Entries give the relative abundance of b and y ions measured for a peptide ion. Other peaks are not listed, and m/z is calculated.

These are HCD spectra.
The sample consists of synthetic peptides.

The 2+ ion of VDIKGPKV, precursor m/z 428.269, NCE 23
> 118.0863 48 = y1,
> 215.1026 67 = b2,
> 246.1812 5 = y2,
> 264.6788 2 = y5^2,
> 321.2209 99 = y6^2,
> 328.1867 11 = b3,
> 343.2340 4 = y3,
> 369.7291 41 = b7^2,
> 378.7343 97 = y7^2,
> 400.2554 46 = y4,
> 456.2816 4 = b4,
> 513.3031 6 = b5,
> 528.3504 40 = y5,
> 610.3559 7 = b6,
> 641.4344 90 = y6,
> 756.4614 100 = y7

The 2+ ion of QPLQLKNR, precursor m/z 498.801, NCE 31
> 175.1190 90 = y1,
> 226.1186 10 = b2,
> 289.1619 57 = y2,
> 339.2027 55 = b3,
> 417.2568 100 = y3,
> 434.7718 16 = y7^2,
> 467.2613 35 = b4,
> 530.3409 98 = y4,
> 658.3995 55 = y5,
> 771.4835 84 = y6

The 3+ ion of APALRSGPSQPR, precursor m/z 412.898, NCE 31
> 169.0972 10 = b2,
> 175.1190 8 = y1,
> 240.1343 2 = b3,
> 272.1717 3 = y2,
> 442.7385 2 = y8^2,
> 487.2623 3 = y4,
> 499.2805 27 = y9^2,
> 534.7991 100 = y10^2,
> 583.3254 45 = y11^2,
> 584.3151 8 = y5,
> 728.3686 2 = y7

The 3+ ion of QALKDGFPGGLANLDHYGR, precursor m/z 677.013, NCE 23
> 175.1190 16 = y1,
> 200.1030 9 = b2,
> 232.1404 13 = y2,
> 266.6350 11 = y4^2,
> 313.1870 14 = b3,
> 437.7119 10 = y7^2,
> 473.2305 12 = y8^2,
> 529.7725 10 = y9^2,
> 532.2626 12 = y4,
> 542.7929 11 = b11^2,
> 578.3115 9 = b12^2,
> 635.3204 100 = y12^2,
> 635.3329 100 = b13^2,
> 647.2896 38 = y5,
> 737.3653 39 = y14^2,
> 760.3737 16 = y6,
> 760.3988 16 = b7,
> 794.8788 44 = y15^2,
> 858.9263 46 = y16^2,
> 874.4166 50 = y7,
> 915.4683 62 = y17^2,
> 945.4537 37 = y8

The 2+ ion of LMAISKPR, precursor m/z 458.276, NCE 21
> 175.1190 6 = y1,
> 245.1318 47 = b2,
> 272.1717 7 = y2,
> 300.6950 5 = y5^2,
> 316.1689 37 = b3,
> 336.2136 76 = y6^2,
> 400.2667 10 = y3,
> 401.7338 47 = y7^2,
> 429.2530 10 = b4,
> 487.2987 60 = y4,
> 516.2850 3 = b5,
> 600.3828 33 = y5,
> 671.4199 100 = y6,
> 802.4604 9 = y7

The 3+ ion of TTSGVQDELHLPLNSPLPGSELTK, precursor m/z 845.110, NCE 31
> 147.1128 14 = y1,
> 203.1026 30 = b2,
> 248.1605 8 = y2,
> 347.1561 8 = b4,
> 361.2445 6 = y3,
> 366.2003 12 = y7^2,
> 446.2245 7 = b5,
> 471.2687 8 = y9^2,
> 514.7848 4 = y10^2,
> 534.7515 3 = b10^2,
> 574.2831 2 = b6,
> 577.3192 6 = y5,
> 634.3406 5 = y6,
> 676.8746 16 = y13^2,
> 696.3619 4 = b13^2,
> 731.3934 100 = y7,
> 733.4167 5 = y14^2,
> 796.8994 5 = b15^2,
> 801.9461 5 = y15^2,
> 845.4258 8 = b16^2,
> 923.0095 5 = y17^2,
> 941.5302 47 = y9,
> 1028.5623 19 = y10,
> 1044.5522 20 = y19^2,
> 1068.4956 7 = b10,
> 1094.0864 7 = y20^2,
> 1122.5972 25 = y21^2,
> 1142.6052 16 = y11,
> 1166.1132 47 = y22^2,
> 1181.5797 16 = b11,
> 1216.6370 4 = y23^2,
> 1255.6892 5 = y12,
> 1278.6324 7 = b12,
> 1352.7421 54 = y13,
> 1465.8260 5 = y14,
> 1602.8850 3 = y15

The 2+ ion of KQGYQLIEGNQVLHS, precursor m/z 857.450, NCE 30
> 243.1088 100 = y2,
> 257.1608 10 = b2,
> 314.1823 5 = b3,
> 356.1928 31 = y3,
> 455.2613 10 = y4,
> 477.2456 9 = b4,
> 566.2933 7 = b10^2,
> 583.3198 4 = y5,
> 605.3042 10 = b5,
> 630.3226 21 = b11^2,
> 679.8568 6 = b12^2,
> 697.3628 2 = y6,
> 718.3882 16 = b6,
> 736.3988 4 = b13^2,
> 754.3842 24 = y7,
> 804.9283 12 = b14^2,
> 831.4723 22 = b7,
> 883.4268 24 = y8,
> 960.5149 13 = b8,
> 996.5109 21 = y9,
> 1017.5364 3 = b9,
> 1109.5950 15 = y10,
> 1131.5793 7 = b10,
> 1237.6536 6 = y11,
> 1259.6378 12 = b11,
> 1358.7063 14 = b12,
> 1400.7168 2 = y12,
> 1457.7383 14 = y13,
> 1471.7904 24 = b13

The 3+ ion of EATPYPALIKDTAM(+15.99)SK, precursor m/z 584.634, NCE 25
> 147.1128 1 = y1,
> 201.0870 7 = b2,
> 302.1347 6 = b3,
> 381.1802 1 = y3,
> 398.6971 2 = y7^2,
> 455.2391 1 = y8^2,
> 547.2997 1 = y10^2,
> 553.2650 1 = y5,
> 595.8261 49 = y11^2,
> 668.2920 2 = y6,
> 677.3578 14 = y12^2,
> 725.8842 100 = y13^2,
> 776.4080 19 = y14^2,
> 796.3869 2 = y7,
> 811.9266 1 = y15^2,
> 909.4710 1 = y8,
> 1190.6449 2 = y11

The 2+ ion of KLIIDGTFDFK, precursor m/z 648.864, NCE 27
> 147.1128 23 = y1,
> 242.1863 22 = b2,
> 294.1812 88 = y2,
> 355.2704 28 = b3,
> 468.3544 20 = b4,
> 583.3813 26 = b5,
> 584.8160 28 = y10^2,
> 714.3457 38 = y6,
> 829.3727 41 = y7,
> 942.4567 79 = y8,
> 1003.5459 77 = b9,
> 1055.5408 100 = y9,
> 1150.6143 14 = b10,
> 1168.6249 45 = y10

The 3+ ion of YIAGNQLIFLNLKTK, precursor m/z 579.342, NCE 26
> 147.1128 5 = y1,
> 248.1605 3 = y2,
> 277.1547 19 = b2,
> 348.1918 2 = b3,
> 376.2554 2 = y3,
> 405.2133 1 = b4,
> 432.2711 2 = y7^2,
> 489.3395 3 = y4,
> 603.3824 4 = y5,
> 609.3845 2 = y10^2,
> 647.3148 4 = b6,
> 694.9166 12 = y12^2,
> 716.4665 4 = y6,
> 730.4352 100 = y13^2,
> 760.3988 5 = b7,
> 786.9772 9 = y14^2,
> 863.5349 12 = y7,
> 976.6190 8 = y8,
> 1089.7030 3 = y9

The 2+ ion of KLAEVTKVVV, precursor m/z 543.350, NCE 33
> 118.0863 14 = y1,
> 217.1547 86 = y2,
> 242.1863 30 = b2,
> 313.2234 13 = b3,
> 316.2231 3 = y3,
> 385.7422 7 = b7^2,
> 435.2764 87 = b8^2,
> 442.2660 15 = b4,
> 444.3181 14 = y4,
> 484.8106 62 = b9^2,
> 541.3344 43 = b5,
> 545.3657 19 = y5,
> 642.3821 68 = b6,
> 644.4341 13 = y6,
> 770.4771 100 = b7,
> 773.4767 11 = y7,
> 844.5139 43 = y8,
> 869.5455 96 = b8,
> 957.5979 18 = y9,
> 968.6139 10 = b9